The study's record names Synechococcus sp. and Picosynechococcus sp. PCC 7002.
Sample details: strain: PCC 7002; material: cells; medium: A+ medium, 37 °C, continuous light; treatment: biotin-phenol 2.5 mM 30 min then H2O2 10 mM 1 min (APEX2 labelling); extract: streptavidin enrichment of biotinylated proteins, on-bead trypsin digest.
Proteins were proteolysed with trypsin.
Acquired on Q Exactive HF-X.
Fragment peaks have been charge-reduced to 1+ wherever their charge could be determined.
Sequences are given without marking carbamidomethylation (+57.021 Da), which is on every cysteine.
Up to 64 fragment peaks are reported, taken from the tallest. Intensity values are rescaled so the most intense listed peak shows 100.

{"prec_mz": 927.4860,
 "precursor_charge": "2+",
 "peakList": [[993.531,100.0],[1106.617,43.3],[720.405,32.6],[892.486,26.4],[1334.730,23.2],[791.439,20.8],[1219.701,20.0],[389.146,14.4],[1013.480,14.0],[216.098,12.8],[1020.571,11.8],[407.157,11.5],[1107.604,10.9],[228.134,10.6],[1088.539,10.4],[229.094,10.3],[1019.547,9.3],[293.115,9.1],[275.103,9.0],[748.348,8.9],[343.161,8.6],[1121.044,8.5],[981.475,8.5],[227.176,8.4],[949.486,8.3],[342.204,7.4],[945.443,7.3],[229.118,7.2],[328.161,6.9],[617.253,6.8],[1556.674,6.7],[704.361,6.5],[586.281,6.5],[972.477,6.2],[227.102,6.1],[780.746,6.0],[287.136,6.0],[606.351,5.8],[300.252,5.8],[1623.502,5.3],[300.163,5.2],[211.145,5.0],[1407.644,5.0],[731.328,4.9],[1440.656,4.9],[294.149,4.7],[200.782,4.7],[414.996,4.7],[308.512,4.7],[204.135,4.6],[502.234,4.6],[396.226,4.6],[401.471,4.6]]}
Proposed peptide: EYNLDLITTAPSVVYR (0.99)
Elemental formula: C84H132N20O27; Monoisotopic mass: 1852.9571 Da; Precursor mass error: +0.2 ppm; Explained intensity: 63%; Bonds covered: 9 of 15; Source protein: Elongation factor 4 (lepA, B1XK44); Location: 363-378; Measured neutral mass: 1852.957 Da
Interpreted peaks:
* 720.405 = y6
* 791.439 = y7
* 892.486 = y8
* 993.531 = y9
* 1106.617 = y10
* 1219.701 = y11
* 1334.730 = y12
* 293.115 = b2
* 407.157 = b3
* 748.348 = b6
* 275.103 = b2-H2O
* 389.146 = b3-H2O
* 502.234 = b4-H2O
* 617.253 = b5-H2O
* 731.328 = b6-NH3
* 945.443 = b8-NH3
* 227.176 = int LI
* 228.134 = int NL
* 229.118 = int LD
* 342.204 = int LDL
* 343.161 = int NLD